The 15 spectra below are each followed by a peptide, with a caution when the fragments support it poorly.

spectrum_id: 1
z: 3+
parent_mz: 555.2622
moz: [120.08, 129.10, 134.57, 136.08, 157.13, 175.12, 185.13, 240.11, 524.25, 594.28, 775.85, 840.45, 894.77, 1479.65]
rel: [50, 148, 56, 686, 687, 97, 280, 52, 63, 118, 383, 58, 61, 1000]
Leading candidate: LAYESNRDETYFR, 90%
Theoretical neutral mass: 1662.7638 Da; Intensity explained: 88%; Bonds covered: 4 of 12; From protein: Putative anaerobic ribonucleoside-triphosphate reductase (NVIE_020280, A0A060HM85); Location: 471-483; Species: Nitrososphaera viennensis; Measured neutral mass: 1662.765 Da
Explained peaks: imm F 120.08; imm Y 136.08; a2 157.13; y1 175.12; b2 185.13; y9(2+) 594.28; y12(2+) 775.85; y11 1479.65

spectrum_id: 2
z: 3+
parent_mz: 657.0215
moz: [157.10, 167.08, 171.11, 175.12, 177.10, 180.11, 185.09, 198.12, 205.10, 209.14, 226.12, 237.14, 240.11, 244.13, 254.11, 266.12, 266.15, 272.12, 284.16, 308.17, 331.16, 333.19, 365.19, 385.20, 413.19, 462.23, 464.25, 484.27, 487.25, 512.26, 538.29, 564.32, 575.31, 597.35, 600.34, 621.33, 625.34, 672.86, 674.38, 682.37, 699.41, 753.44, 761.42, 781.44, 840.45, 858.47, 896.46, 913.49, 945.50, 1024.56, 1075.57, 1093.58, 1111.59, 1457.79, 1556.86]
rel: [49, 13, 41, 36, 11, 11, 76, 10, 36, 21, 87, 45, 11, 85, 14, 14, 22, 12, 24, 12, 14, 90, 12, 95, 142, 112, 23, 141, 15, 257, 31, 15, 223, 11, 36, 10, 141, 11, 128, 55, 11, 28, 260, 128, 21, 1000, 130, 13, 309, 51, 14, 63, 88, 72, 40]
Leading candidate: FGAHVIGVDKSPSVLESAR, 99%
Theoretical neutral mass: 1968.0429 Da; Intensity explained: 94%; Bonds covered: 15 of 18; From protein: UDP-N-acetyl-D-mannosamine dehydrogenase (NVIE_027330, A0A060HPE7); Location: 43-61; Species: Nitrososphaera viennensis; Measured neutral mass: 1968.043 Da
Explained peaks: int. GV 157.10; int. SP-H2O 167.08; int. IG 171.11; y1 175.12; a2 177.10; int. SP 185.09; b2 205.10; int. HV-CO 209.14; int. HV 237.14; int. DK 244.13; int. GAH 266.12; int. PSV-H2O 266.15; int. GVD 272.12; int. PSV 284.16; int. AHV 308.17; int. DKS 331.16; y3 333.19; int. GAHV 365.19; a4 385.20; b4 413.19; y4 462.23; y9-H2O(2+) 464.25; a5 484.27; b5 512.26; y5 575.31; a6 597.35; b6 625.34; y13(2+) 672.86; y6 674.38; b7 682.37; a8 753.44; y7 761.42; b8 781.44; y8-H2O 840.45; y8 858.47; b9 896.46; y9 945.50; b10 1024.56; b11-H2O 1093.58; b11 1111.59; y14 1457.79; y15 1556.86

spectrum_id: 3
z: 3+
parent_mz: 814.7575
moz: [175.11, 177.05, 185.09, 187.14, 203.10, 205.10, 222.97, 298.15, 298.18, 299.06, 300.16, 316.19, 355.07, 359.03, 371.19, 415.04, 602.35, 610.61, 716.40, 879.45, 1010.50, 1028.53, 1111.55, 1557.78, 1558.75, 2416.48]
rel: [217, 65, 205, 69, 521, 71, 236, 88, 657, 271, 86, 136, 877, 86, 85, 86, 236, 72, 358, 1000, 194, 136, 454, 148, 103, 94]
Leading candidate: TTIAGELAKEFGLTMYNGGDILK, 90%
Theoretical neutral mass: 2441.2512 Da; Intensity explained: 69%; Bonds covered: 10 of 22; From protein: Putative cytidylate kinase (NVIE_013860, A0A060HK11); Location: 21-43; Species: Nitrososphaera viennensis; Measured neutral mass: 2441.251 Da
Explained peaks: a2 175.11; b2-H2O 185.09; y3(2+) 187.14; b2 203.10; b3-H2O 298.18; int. GEL 300.16; b3 316.19; int. IAGE 371.19; y6 602.35; y7 716.40; y8 879.45; y9 1010.50; y19(2+) 1028.53; y10 1111.55; y14 1557.78

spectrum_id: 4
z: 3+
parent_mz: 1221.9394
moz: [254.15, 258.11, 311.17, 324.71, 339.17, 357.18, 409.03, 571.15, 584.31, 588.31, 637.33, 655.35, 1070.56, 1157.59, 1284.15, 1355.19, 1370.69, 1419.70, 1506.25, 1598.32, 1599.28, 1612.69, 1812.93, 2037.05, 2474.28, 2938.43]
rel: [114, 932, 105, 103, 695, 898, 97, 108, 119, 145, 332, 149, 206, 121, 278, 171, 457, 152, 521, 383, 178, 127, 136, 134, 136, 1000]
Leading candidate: EQVINAATEAAC(cam)MILHVDDIVAAASPKQEGGTPTR, 90%
Theoretical neutral mass: 3662.8032 Da; Intensity explained: 67%; Bonds covered: 10 of 34; From protein: Archaeal thermosome subunit (ths2, A0A060HGQ0); Location: 509-543; Species: Nitrososphaera viennensis; Measured neutral mass: 3662.796 Da
Explained peaks: b2 258.11; b3-H2O 339.17; b3 357.18; b5 584.31; y6 588.31; b6-H2O 637.33; b6 655.35; y10 1070.56; y11 1157.59; y14 1370.69; y18 1812.93; y28 2938.43

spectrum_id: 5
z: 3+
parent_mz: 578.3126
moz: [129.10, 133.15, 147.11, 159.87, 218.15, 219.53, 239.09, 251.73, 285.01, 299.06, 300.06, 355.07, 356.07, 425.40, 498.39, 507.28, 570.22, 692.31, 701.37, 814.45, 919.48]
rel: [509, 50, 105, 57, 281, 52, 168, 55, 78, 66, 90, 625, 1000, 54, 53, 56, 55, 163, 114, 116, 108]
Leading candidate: INRPGYIVKTDEEAK, 90%
Theoretical neutral mass: 1731.9155 Da; Intensity explained: 36%; Bonds covered: 5 of 14; From protein: Small ribosomal subunit protein uS4 (rps4p, A0A060HHK3); Location: 137-151; Species: Nitrososphaera viennensis; Measured neutral mass: 1731.916 Da
Explained peaks: y1-H2O 129.10; y1 147.11; y2 218.15; y6 692.31; b6 701.37; b7 814.45; y8 919.48

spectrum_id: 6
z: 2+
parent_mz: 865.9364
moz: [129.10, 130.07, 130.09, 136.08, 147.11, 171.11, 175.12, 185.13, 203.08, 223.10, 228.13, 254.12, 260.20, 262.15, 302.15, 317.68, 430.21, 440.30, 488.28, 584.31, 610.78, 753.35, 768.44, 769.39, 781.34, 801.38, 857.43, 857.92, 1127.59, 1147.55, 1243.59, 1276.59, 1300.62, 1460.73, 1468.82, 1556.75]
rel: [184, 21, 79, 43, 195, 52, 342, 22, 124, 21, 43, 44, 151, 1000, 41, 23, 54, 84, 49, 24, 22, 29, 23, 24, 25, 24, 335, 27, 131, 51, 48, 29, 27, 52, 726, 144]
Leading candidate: NRLAEC(cam)LAWELAER, 90%
Theoretical neutral mass: 1729.8570 Da; Intensity explained: 25%; Bonds covered: 5 of 13; From protein: Glucose/ribitol dehydrogenase family protein (sdr-1, A0A060HH82); Location: 178-191; Species: Nitrososphaera viennensis; Measured neutral mass: 1729.858 Da
Explained peaks: y1 175.12; b2-NH3 254.12; y4 488.28; b5 584.31; b7 857.43; y9 1147.55; b10 1243.59; y10 1276.59; b13 1556.75

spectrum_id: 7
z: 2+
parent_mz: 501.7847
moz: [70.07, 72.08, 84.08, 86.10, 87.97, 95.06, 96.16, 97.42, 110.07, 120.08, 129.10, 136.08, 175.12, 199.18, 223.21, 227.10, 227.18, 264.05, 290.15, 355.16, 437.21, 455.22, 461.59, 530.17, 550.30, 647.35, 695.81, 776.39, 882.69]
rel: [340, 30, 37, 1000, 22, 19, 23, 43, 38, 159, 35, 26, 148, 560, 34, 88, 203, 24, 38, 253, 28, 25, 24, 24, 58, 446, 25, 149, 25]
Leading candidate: IIEPLFDR, 99%
Theoretical neutral mass: 1001.5546 Da; Intensity explained: 82%; Bonds covered: 6 of 7; From protein: Putative Mg-chelatase subunit (NVIE_008220, A0A060HIB4); Location: 296-303; Species: Nitrososphaera viennensis; Measured neutral mass: 1001.555 Da
Explained peaks: imm P 70.07; imm L/I 86.10; imm F 120.08; y1 175.12; a2 199.18; int. EP 227.10; b2 227.18; y2 290.15; y3 437.21; y4 550.30; y5 647.35; y6 776.39

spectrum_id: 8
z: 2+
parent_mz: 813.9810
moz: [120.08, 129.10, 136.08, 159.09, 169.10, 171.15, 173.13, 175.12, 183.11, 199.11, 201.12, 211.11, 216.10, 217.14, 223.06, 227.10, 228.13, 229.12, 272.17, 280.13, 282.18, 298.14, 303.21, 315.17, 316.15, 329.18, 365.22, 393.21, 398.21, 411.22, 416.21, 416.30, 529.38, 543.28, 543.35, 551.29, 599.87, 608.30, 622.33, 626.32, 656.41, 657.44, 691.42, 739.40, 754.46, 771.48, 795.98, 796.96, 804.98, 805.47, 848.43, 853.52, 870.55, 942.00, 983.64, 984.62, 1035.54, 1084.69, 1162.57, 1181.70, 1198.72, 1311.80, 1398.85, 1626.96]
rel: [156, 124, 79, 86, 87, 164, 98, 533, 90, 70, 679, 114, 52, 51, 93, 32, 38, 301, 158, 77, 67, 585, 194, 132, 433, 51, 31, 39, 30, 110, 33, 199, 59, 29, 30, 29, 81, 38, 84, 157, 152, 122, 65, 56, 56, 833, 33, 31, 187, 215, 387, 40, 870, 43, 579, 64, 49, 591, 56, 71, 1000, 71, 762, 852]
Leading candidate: EVSLNTLVNQILKR, 99%
Theoretical neutral mass: 1625.9465 Da; Intensity explained: 81%; Bonds covered: 12 of 13; From protein: Uncharacterized protein (NVIE_017750, A0A060HHG0); Location: 63-76; Species: Nitrososphaera viennensis; Measured neutral mass: 1625.947 Da
Explained peaks: y1 175.12; a2 201.12; b2-H2O 211.11; int. NT 216.10; int. LN 228.13; b2 229.12; b3-H2O 298.14; y2 303.21; int. SLN 315.17; b3 316.15; int. LNT 329.18; b4-H2O 411.22; int. SLNT 416.21; y3 416.30; y4 529.38; b5 543.28; y10(2+) 599.87; b6-H2O 626.32; y11(2+) 656.41; y5 657.44; y12-NH3(2+) 691.42; b7-H2O 739.40; y6-NH3 754.46; y6 771.48; p-H2O(2+) 804.98; p-NH3(2+) 805.47; y7-NH3 853.52; y7 870.55; y8 983.64; y9 1084.69; y10-NH3 1181.70; y10 1198.72; y11 1311.80; y12 1398.85; p 1626.96

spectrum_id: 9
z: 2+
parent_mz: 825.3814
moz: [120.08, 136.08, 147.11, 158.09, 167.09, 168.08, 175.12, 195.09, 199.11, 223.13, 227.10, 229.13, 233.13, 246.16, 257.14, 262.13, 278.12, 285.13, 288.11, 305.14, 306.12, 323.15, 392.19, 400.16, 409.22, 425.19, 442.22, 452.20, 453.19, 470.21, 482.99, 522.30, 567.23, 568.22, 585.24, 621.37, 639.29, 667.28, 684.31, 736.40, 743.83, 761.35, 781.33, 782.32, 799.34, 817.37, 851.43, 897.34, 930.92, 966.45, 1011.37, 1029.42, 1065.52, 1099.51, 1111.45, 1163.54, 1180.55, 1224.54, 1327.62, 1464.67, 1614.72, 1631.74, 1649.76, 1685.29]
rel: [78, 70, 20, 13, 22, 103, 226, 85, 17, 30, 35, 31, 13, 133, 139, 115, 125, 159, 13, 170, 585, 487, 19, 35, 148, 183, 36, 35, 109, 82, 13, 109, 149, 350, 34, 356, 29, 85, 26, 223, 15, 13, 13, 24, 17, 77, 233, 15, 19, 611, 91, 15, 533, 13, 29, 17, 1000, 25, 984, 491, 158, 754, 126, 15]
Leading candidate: QGHFDVDDDVLYAR, 99%
Theoretical neutral mass: 1648.7481 Da; Intensity explained: 80%; Bonds covered: 13 of 13; From protein: Deoxyhypusine synthase (dys1, A0A060HMS3); Location: 179-192; Species: Nitrososphaera viennensis; Measured neutral mass: 1648.748 Da
Explained peaks: imm F 120.08; imm Y 136.08; a2 158.09; int. GH-CO 167.09; b2-H2O 168.08; y1 175.12; int. GH 195.09; y2-NH3 229.13; y2 246.16; int. HF-CO 257.14; int. HF 285.13; b3-H2O 305.14; b3-NH3 306.12; b3 323.15; y3-NH3 392.19; int. HFD 400.16; y3 409.22; a4 442.22; b4-H2O 452.20; b4-NH3 453.19; b4 470.21; y4 522.30; b5-H2O 567.23; b5-NH3 568.22; b5 585.24; y5 621.37; b6-NH3 667.28; b6 684.31; y6 736.40; y13(2+) 761.35; b7-H2O 781.33; b7-NH3 782.32; b7 799.34; y7 851.43; b8-NH3 897.34; y8 966.45; y9 1065.52; y10 1180.55; y11 1327.62; y12 1464.67

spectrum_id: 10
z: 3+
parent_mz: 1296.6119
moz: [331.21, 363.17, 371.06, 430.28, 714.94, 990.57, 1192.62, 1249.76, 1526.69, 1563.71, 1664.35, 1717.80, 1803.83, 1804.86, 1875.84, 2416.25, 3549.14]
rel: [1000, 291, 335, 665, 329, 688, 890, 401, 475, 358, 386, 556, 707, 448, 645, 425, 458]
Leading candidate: FNTAASTFDMFRTPATDPISFDFDSDGNIYLVGVR, 60%
Measured neutral mass: 3886.814 Da
Explained peaks: y3 331.21; b3 363.17; y4 430.28; y9 990.57; y11 1192.62; y16 1803.83; y33-H2O(2+) 1804.86

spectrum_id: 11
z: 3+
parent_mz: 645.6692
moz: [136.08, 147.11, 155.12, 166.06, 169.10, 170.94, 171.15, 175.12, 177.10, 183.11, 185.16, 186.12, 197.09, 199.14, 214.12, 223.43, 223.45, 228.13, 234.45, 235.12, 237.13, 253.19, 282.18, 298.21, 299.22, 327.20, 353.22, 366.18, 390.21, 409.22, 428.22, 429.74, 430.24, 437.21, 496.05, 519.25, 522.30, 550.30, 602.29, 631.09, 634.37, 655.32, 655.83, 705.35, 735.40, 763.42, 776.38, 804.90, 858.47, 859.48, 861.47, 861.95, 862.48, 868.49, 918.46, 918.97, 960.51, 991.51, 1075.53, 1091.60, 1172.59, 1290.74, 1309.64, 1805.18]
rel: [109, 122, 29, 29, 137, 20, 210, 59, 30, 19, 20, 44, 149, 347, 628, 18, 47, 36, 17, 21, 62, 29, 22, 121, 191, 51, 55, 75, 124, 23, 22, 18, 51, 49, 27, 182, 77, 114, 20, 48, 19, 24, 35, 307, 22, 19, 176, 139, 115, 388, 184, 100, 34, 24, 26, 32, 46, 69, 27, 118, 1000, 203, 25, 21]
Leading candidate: VNLAEVHPDAIASVESQR, 99%
Theoretical neutral mass: 1933.9858 Da; Intensity explained: 51%; Bonds covered: 12 of 17; From protein: Putative phosphosulfolactate synthase (NVIE_028040, A0A060HPL5); Location: 233-250; Species: Nitrososphaera viennensis; Measured neutral mass: 1933.986 Da
Explained peaks: y1 175.12; a2 186.12; b2-NH3 197.09; b2 214.12; int. NL 228.13; int. HP 235.12; int. VH 237.13; b3 327.20; int. EVH 366.18; y3 390.21; int. NLAE 428.22; int. AEVH 437.21; y4 519.25; y12(2+) 655.32; y12(2+) isotope 655.83; y6 705.35; b7 763.42; y7 776.38; y15(2+) 804.90; y17(2+) 918.46; y17(2+) isotope 918.97; y9 960.51; y10 1075.53; y11 1172.59; y12 1309.64

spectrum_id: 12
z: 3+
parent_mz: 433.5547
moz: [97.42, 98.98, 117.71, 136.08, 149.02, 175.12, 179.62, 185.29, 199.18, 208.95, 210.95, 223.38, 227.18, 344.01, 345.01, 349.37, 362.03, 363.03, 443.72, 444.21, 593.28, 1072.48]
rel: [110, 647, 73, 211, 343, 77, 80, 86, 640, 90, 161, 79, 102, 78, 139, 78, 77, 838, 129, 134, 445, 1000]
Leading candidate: ILADDYNRYR, 90%
Theoretical neutral mass: 1297.6415 Da; Intensity explained: 49%; Bonds covered: 4 of 9; From protein: CBS domain-containing protein (NVIE_003940, A0A060HMZ3); Location: 128-137; Species: Nitrososphaera viennensis; Measured neutral mass: 1297.642 Da
Explained peaks: imm Y 136.08; y1 175.12; a2 199.18; b2 227.18; y6(2+) 443.72; y6(2+) isotope 444.21; y9(2+) 593.28; y8 1072.48

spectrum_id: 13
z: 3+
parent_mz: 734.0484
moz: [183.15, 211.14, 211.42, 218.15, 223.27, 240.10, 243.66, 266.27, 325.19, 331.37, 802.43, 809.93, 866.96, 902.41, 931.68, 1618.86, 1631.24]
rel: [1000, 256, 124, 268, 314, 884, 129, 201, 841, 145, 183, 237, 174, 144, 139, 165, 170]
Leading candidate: (ac)-SQPINPFEMALKQLDEVAK, 60%
Measured neutral mass: 2199.123 Da
Explained peaks: y2 218.15; b2-H2O 240.10; int. PIN 325.19; y7 802.43; y14(2+) 809.93; y15(2+) 866.96; y14 1618.86

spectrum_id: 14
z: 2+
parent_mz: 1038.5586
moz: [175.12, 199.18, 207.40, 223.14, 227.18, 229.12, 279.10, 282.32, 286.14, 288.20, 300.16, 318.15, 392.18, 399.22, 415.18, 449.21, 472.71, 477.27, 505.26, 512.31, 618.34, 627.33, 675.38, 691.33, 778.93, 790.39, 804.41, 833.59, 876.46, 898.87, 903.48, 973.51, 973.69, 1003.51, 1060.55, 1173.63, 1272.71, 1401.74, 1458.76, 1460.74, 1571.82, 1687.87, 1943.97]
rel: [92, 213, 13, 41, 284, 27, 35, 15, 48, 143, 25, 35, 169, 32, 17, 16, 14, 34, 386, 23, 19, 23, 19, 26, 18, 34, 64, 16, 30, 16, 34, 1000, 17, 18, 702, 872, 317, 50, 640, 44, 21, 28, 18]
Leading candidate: IIYDIGEVLSPGATMVELR, 99%
Theoretical neutral mass: 2075.0973 Da; Intensity explained: 93%; Bonds covered: 11 of 18; From protein: Probable tRNA pseudouridine synthase B (truB, A0A060HG65); Location: 172-190; Species: Nitrososphaera viennensis; Measured neutral mass: 2075.103 Da
Explained peaks: y1 175.12; a2 199.18; b2 227.18; int. DI 229.12; int. YD 279.10; int. DIG 286.14; y2 288.20; int. IGE 300.16; int. IYD 392.18; int. IGEV 399.22; int. DIGE 415.18; int. YDIG 449.21; a4 477.27; b4 505.26; b5 618.34; b6 675.38; b7 804.41; y8 876.46; b8 903.48; y9 973.51; y10 1060.55; y11 1173.63; y12 1272.71; y13 1401.74; y14 1458.76

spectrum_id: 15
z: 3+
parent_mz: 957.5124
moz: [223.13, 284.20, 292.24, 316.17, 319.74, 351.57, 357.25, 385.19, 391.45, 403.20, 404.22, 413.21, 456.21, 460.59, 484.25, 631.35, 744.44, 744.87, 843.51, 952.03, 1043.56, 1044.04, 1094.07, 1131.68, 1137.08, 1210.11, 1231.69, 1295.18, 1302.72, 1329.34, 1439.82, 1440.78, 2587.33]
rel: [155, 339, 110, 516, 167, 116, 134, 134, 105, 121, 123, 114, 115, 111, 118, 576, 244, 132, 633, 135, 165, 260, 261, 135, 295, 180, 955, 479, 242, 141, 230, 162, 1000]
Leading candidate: GLLPAFSVATQSMQHATSSIVINLTGAR, 90%
Theoretical neutral mass: 2869.5120 Da; Intensity explained: 59%; Bonds covered: 9 of 27; From protein: Putative anaerobic ribonucleoside-triphosphate reductase (NVIE_020280, A0A060HM85); Location: 511-538; Species: Nitrososphaera viennensis; Measured neutral mass: 2869.515 Da
Explained peaks: b3 284.20; int. PAF 316.17; int. PAFS 403.20; y4 404.22; y6 631.35; y7 744.44; y8 843.51; y23(2+) 1210.11; y12 1231.69; y13 1302.72; y14 1439.82; y25 2587.33

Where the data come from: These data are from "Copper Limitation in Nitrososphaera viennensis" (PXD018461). Sample: Nitrososphaera viennensis EN76. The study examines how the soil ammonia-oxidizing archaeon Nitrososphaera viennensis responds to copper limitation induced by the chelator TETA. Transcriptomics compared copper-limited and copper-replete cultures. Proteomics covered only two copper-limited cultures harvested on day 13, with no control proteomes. Enzyme: trypsin. Mass spectrometer used: Q Exactive Plus. Fragment m/z values are singly charged equivalents where a charge could be assigned, and as recorded otherwise.